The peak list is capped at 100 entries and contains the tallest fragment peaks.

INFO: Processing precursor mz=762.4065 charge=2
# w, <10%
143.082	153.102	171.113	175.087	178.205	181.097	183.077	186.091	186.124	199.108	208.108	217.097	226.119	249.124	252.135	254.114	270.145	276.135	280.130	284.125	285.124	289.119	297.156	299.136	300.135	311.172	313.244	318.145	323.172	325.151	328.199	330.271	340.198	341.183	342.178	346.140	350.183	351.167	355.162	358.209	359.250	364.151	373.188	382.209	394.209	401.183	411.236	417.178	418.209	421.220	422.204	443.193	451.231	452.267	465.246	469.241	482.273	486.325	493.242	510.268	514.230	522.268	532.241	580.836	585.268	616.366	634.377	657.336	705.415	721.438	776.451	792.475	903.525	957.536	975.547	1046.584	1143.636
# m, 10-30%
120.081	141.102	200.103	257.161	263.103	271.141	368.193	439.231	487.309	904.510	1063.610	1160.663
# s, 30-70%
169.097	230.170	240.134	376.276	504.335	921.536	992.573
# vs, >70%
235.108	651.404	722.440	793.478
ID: DFTPAAQAAFQK[TMT6plex] - 99%
Mods: a TMT 6/10/11-plex tag on K12
Chemical formula: C67[13C]4H107N16[15N]O20
Precursor mass error: +0.1 ppm
Bonds covered: 10 of 11
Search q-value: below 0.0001
Precursor neutral mass: 1522.798 Da
Order taken from the database: D1-F2
Fragment ions: 376.276 (y1+ +K[TMT6plex]), 504.335 (y2+ +Q), 651.404 (y3+ +F), 722.440 (y4+ +A), 793.478 (y5+ +A), 921.536 (y6+ +Q), 992.573 (y7+ +A), 1063.610 (y8+ +A), 1160.663 (y9+ +P), 580.836 (y9++), 263.103 (b2+ +DF), 364.151 (b3+ +T), 532.241 (b5+ +PA), 359.250 (y1-NH3+), 486.325 (y2-H2O+), 487.309 (y2-NH3+), 634.377 (y3-NH3+), 705.415 (y4-NH3+), 776.451 (y5-NH3+), 904.510 (y6-NH3+), 975.547 (y7-NH3+), 1046.584 (y8-NH3+), 1143.636 (y9-NH3+), 346.140 (b3-H2O+), 443.193 (b4-H2O+), 514.230 (b5-H2O+), 585.268 (b6-H2O+), 235.108 (a2+), 141.102 (PA-CO internal), 143.082 (AA internal), 169.097 (PA internal), 171.113 (TP-CO internal), 181.097 (TP-H2O internal), 199.108 (TP internal), 200.103 (AQ internal), 240.134 (PAA internal), 249.124 (FT internal), 252.135 (TPA-H2O internal), 270.145 (TPA internal), 271.141 (AAQ internal), 276.135 (FQ internal), 341.183 (TPAA internal), 342.178 (AAQA internal), 368.193 (PAAQ internal), 418.209 (QAAF internal), 439.231 (PAAQA internal), 510.268 (PAAQAA internal), 120.081 (imm F), 230.170 (cleaved tag)

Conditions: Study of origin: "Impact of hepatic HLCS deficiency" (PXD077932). Sample from Mus musculus. Proteins were cut into peptides with trypsin. Instrument: Orbitrap Fusion Lumos (fragmentation by HCD).